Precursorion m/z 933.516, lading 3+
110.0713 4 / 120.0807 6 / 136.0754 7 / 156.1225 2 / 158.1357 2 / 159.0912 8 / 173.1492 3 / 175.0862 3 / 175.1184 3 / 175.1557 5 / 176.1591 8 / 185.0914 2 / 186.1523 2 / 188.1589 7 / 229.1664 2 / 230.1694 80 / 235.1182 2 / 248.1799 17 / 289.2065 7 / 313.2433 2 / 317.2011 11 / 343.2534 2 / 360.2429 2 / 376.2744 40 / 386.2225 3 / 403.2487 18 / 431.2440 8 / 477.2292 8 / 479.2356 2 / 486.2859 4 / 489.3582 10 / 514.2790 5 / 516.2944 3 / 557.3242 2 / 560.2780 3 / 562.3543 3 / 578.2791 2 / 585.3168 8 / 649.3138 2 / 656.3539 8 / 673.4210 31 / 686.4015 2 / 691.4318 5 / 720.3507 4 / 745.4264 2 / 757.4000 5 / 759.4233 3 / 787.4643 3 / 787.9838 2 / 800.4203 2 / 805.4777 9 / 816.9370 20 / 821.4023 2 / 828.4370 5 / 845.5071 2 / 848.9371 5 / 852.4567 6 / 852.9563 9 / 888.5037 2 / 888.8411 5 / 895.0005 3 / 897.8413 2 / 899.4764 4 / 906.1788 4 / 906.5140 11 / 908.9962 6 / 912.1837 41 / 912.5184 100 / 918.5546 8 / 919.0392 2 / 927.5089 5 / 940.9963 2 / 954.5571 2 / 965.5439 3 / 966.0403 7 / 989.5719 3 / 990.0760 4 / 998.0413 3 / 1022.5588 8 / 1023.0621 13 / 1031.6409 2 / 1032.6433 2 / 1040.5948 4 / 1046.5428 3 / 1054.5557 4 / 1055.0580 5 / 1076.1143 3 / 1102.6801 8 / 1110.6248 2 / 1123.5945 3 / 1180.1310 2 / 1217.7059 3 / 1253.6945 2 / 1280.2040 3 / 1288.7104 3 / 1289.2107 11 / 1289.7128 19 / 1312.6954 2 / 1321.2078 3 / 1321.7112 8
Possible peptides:
1) (+229.16)-SNM(+15.99)AATAAFNK(+229.16)DALLNW(+15.99)LK(+229.16) (confidence 90%)
Chemical formula: C117[13C]12H207N28[15N]3O35S | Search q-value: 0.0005
Fragment assignments: 120.0807 [imm. F], 159.0912 [imm. W], 230.1694 [cleaved tag], 289.2065 [a(1)], 317.2011 [b(1)], 376.2744 [y(1)], 431.2440 [b(2)], 489.3582 [y(2)], 514.2790 [b(3)-CH4SO], 578.2791 [b(3)], 585.3168 [b(4)-CH4SO], 649.3138 [b(4)], 656.3539 [b(5)-CH4SO], 673.4210 [y(3)-H2O], 691.4318 [y(3)], 720.3507 [b(5)], 757.4000 [b(6)-CH4SO], 787.4643 [y(4)-H2O], 787.9838 [y(9)++], 805.4777 [y(4)], 821.4023 [b(6)], 828.4370 [b(7)-CH4SO], 848.9371 [b(12)++], 899.4764 [b(8)-CH4SO], 912.1837 [parent-CH4SO+++], 912.5184 [parent-CH4SO+++ 13C], 918.5546 [y(5)], 927.5089 [parent-H2O+++], 940.9963 [b(14)++], 989.5719 [y(13)++], 990.0760 [y(13)++ 13C], 1031.6409 [y(6)], 1032.6433 [y(6) 13C], 1046.5428 [b(9)-CH4SO], 1054.5557 [b(16)++], 1055.0580 [b(16)++ 13C], 1102.6801 [y(7)], 1217.7059 [y(8)]

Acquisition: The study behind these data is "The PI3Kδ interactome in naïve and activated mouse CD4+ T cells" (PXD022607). Taxon: Mus musculus. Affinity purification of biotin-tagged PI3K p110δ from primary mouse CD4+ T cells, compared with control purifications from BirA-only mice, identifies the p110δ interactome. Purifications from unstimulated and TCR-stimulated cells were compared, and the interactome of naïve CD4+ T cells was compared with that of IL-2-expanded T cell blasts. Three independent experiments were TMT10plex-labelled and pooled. Recorded for this sample: material: CD4+ T cell blasts; extract: streptavidin affinity purification; mixed: p110δ-AviTag vs control pull-down, unstimulated vs TCR-stimulated. The protease here was trypsin. Instrument: Q Exactive Plus (fragmentation by HCD).